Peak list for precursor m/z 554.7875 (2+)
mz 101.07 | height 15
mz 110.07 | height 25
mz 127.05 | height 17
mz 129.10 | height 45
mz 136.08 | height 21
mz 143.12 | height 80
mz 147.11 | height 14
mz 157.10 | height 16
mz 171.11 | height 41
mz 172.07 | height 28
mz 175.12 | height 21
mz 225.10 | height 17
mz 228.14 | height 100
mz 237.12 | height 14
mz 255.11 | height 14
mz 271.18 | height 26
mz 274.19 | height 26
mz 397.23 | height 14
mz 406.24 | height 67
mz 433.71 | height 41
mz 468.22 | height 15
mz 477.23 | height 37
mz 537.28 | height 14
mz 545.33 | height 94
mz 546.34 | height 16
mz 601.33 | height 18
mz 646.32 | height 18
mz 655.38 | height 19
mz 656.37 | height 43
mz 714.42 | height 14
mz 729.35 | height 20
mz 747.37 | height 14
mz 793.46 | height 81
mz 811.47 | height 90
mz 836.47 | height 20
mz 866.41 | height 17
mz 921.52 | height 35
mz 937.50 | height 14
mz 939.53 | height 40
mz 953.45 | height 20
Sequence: GNTYQPSTLK
Est. probability: 0.90
Mods: none
Chemical formula: C48H77N13O17
Share of listed intensity explained: 24%
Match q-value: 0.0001
Neutral mass: 1107.560 Da
Residues the ladder does not order: G1-N2, T3-Q5, P6-L9
Assignments:
  101.07 imm Q
  129.10 y1-H2O
  136.08 imm Y
  147.11 y1
  172.07 b2
  255.11 b3-H2O
  545.33 y5
  655.38 y6-H2O
  656.37 y6-NH3
  937.50 y8

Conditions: Biological source: Saccharomyces cerevisiae. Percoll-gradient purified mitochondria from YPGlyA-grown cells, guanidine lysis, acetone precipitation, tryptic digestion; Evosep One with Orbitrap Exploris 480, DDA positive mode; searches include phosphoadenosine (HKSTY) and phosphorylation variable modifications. Recorded for this sample: material: mitochondria; genotype: fmp40 deletion; method: Orbitrap Exploris 480, DDA positive mode. Protease for the digest: trypsin. Fragmentation technique: HCD.